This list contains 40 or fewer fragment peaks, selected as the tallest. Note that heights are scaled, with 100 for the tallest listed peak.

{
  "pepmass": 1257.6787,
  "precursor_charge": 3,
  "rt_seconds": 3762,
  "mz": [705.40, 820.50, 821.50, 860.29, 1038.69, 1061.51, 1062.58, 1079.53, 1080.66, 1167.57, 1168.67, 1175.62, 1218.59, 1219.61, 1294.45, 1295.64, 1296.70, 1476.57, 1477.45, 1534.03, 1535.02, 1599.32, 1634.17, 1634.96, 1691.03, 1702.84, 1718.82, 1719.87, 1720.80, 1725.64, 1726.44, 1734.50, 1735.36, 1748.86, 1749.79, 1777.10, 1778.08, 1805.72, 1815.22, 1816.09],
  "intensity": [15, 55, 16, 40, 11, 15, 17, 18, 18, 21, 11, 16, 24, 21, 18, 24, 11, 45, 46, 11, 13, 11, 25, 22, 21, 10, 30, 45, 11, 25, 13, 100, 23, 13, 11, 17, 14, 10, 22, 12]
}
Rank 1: [+304.2054]-SLAEDFAEQPIK[+304.2054]DAVITVPAFFNQAERR [90%]
Mods: an iTRAQ 8-plex tag on the N-terminus and an iTRAQ 8-plex tag on K12; Formula: C156[13C]14H268N44[15N]2O50; Theoretical neutral mass: 3770.0253 Da; Mass error: -2.9 ppm; Explained intensity: 41%; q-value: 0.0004; Protein: Hypoxia up-regulated protein 1 (Hyou1, Q63617); Position in protein: 159-186; Stretches of unproven order: S1-L2, A3-E4, F6-A7, P10-D13, V15-R28
Interpreted peaks: [(820.50, "b5"), (1476.57, "y23^2+"), (860.29, "y15^2+"), (1718.82, "y15"), (1634.17, "y26^2+"), (1295.64, "b9"), (1218.59, "y10-17"), (1219.61, "y10-17 iso1"), (1167.57, "b8"), (1062.58, "b14^2+"), (821.50, "b5 iso1"), (705.40, "b4"), (1296.70, "b9 iso1"), (1038.69, "b7"), (1534.03, "y24^2+")]

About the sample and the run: The material is from Rattus rattus. Rat INS-1E insulinoma cells were treated with palmitate or thapsigargin over a time course (0, 4, 16, 24 h) in biological duplicate, each set labelled with iTRAQ 8-plex. The study maps the beta-cell proteome response to lipotoxicity and ER stress. Sample conditions: material: INS-1E insulinoma cells; strain: INS-1E. The proteins were cleaved with trypsin. MS instrument: LTQ Orbitrap Velos | fragmentation: CID. The fragment scans are low resolution (about ±0.5 m/z).